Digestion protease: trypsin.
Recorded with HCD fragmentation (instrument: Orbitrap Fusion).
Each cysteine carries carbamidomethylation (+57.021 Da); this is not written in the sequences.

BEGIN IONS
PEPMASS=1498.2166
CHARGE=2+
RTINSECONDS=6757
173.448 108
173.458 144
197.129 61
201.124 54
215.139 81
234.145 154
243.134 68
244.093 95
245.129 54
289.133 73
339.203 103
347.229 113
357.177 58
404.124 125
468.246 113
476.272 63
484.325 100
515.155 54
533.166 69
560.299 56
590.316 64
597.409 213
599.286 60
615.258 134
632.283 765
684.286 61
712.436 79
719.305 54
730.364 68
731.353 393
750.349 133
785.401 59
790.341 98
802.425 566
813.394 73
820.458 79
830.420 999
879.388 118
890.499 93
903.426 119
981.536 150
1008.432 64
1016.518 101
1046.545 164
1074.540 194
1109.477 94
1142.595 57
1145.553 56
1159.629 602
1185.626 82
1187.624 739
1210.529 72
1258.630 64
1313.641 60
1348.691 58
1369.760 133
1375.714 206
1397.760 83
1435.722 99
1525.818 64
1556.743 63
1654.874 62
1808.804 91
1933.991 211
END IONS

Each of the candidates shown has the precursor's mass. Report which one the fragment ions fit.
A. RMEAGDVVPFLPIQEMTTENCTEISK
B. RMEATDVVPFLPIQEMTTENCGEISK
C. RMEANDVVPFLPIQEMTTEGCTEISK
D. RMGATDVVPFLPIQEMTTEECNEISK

D
The b and y ion matches total 3 for A, 3 for B, 3 for C and 18 for D.

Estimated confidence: near certain, 99%
Fragment assignments: 197.13 is internal VP, 201.12 is internal IS, 215.14 is internal EI-CO, 234.15 is y2, 243.13 is internal EI, 244.09 is internal NE, 245.13 is internal PF, 339.20 is internal PIQ, 347.23 is y3, 357.18 is internal NEI, 404.12 is internal ECN, 468.25 is internal PIQE, 476.27 is y4, 533.17 is internal EECN, 590.32 is y5, 599.29 is internal PIQEM, 615.26 is b6-NH3, 632.28 is b6, 731.35 is b7, 750.35 is y6, 802.43 is a8, 813.39 is b8-NH3, 830.42 is b8, 879.39 is y7, 1008.43 is y8, 1046.55 is a10, 1074.54 is b10, 1109.48 is y9, 1159.63 is a11, 1187.62 is b11, 1210.53 is y10, 1369.76 is a13, 1397.76 is b13, 1525.82 is b14, 1654.87 is b15, 1808.80 is y15